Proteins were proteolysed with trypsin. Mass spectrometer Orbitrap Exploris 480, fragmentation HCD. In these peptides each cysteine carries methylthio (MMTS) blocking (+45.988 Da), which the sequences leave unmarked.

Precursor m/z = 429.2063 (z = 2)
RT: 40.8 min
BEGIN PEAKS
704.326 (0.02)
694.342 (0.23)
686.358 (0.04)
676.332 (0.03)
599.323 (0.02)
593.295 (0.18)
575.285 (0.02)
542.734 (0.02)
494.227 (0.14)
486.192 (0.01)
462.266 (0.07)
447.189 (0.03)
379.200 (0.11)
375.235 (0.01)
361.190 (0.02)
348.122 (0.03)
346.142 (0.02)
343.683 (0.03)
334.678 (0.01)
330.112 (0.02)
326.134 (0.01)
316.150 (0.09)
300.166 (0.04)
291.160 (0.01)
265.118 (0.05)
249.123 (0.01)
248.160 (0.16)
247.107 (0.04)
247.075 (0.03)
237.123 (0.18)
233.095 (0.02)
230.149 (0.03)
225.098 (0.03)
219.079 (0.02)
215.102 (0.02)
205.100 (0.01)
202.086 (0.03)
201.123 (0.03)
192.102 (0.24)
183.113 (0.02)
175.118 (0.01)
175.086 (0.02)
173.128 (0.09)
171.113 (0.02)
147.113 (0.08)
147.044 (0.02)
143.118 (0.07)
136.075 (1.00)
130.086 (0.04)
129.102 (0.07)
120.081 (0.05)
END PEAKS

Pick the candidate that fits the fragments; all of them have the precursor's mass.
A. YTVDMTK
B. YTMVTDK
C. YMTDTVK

A. Ion types: b and y; matched: 7 for A, 4 for B and 2 for C.

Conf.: confident
Peak labels: {"136.075": "immonium Y", "694.342": "y6", "237.123": "a2", "593.295": "y5", "248.160": "y2", "494.227": "y4", "379.200": "y3", "173.128": "int(TV-CO)", "316.150": "int(TVD)", "147.113": "y1", "129.102": "y1-H2O", "265.118": "b2", "130.086": "y1-NH3", "247.107": "b2-H2O", "230.149": "y2-H2O", "201.123": "int(TV)", "247.075": "int(DM)", "348.122": "int(DMT)", "676.332": "y6-H2O", "447.189": "int(TVDM)", "183.113": "int(TV-H2O)", "346.142": "int(VDM)", "233.095": "int(MT)", "330.112": "int(DMT-H2O)", "215.102": "int(VD)", "361.190": "y3-H2O", "219.079": "int(DM-CO)", "575.285": "y5-H2O", "205.100": "int(MT-CO)"}